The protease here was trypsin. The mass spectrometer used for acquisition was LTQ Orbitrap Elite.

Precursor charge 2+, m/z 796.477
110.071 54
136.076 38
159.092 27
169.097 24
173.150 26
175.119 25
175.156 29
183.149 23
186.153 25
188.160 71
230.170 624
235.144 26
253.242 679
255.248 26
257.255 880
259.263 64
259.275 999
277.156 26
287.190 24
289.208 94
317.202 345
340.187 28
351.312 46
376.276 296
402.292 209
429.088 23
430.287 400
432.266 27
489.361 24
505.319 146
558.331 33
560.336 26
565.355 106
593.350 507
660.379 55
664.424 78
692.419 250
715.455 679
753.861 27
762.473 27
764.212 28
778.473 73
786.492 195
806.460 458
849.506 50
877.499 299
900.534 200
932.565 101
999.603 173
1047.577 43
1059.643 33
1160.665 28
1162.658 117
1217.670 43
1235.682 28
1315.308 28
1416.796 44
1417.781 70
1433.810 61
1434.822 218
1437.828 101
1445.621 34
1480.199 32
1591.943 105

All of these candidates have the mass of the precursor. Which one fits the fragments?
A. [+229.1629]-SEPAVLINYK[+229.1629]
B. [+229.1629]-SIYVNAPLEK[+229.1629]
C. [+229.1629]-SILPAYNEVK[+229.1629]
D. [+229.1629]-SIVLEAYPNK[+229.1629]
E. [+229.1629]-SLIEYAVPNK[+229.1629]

B, sequence [+229.1629]-SIYVNAPLEK[+229.1629]. Matching b and y ions: 2 for A, 13 for B, 4 for C, 4 for D and 4 for E.

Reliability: 0.99
Peak annotations:
136.076	immonium Y
169.097	internal AP
230.170	cleaved tag
277.156	internal IY
289.208	a1
317.202	b1
340.187	internal PLE
376.276	y1
402.292	a2
430.287	b2
505.319	y2
565.355	a3
593.350	b3
664.424	a4
692.419	b4
715.455	y4
786.492	y5
806.460	b5
849.506	a6
877.499	b6
900.534	y6
999.603	y7
1162.658	y8
1591.943	p